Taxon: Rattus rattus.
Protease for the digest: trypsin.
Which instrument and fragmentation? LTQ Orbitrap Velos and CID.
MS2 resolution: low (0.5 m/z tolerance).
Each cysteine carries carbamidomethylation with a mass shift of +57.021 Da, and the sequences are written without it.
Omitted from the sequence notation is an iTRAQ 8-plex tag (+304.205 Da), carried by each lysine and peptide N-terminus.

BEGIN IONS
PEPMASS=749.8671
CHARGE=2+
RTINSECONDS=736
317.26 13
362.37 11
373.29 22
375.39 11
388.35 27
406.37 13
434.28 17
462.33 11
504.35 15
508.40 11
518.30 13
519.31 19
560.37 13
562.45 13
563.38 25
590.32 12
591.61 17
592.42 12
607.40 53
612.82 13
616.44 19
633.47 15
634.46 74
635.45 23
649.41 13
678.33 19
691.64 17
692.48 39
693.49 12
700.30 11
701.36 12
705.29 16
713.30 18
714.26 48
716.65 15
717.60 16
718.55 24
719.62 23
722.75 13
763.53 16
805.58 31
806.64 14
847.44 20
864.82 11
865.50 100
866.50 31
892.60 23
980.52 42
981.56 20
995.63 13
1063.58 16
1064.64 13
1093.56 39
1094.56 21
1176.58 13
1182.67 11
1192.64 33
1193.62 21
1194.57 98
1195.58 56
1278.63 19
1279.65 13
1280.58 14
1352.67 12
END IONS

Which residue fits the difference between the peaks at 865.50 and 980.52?
The residue matching the gap of 115.02 is aspartate (D), residue mass 115.03.

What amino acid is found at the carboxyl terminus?
Arginine, symbol R.

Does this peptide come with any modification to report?
No, there is none to report.

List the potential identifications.
TLDEEGNSSSR
Estimated confidence: firm, 99%

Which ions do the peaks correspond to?
- 865.50: y8
- 634.46: b3
- 607.40: y6
- 980.52: y9
- 1093.56: y10
- 866.50: y8 13C
- 892.60: b5
- 635.45: b3 13C
- 1094.56: y10 13C
- 981.56: y9 13C
- 847.44: y8-H2O
- 519.31: b2
- 616.44: b3-H2O
- 1063.58: b7
- 763.53: b4
- 1064.64: b7 13C
- 406.37: b1
- 590.32: y6-NH3

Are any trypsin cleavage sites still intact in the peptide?
None were missed.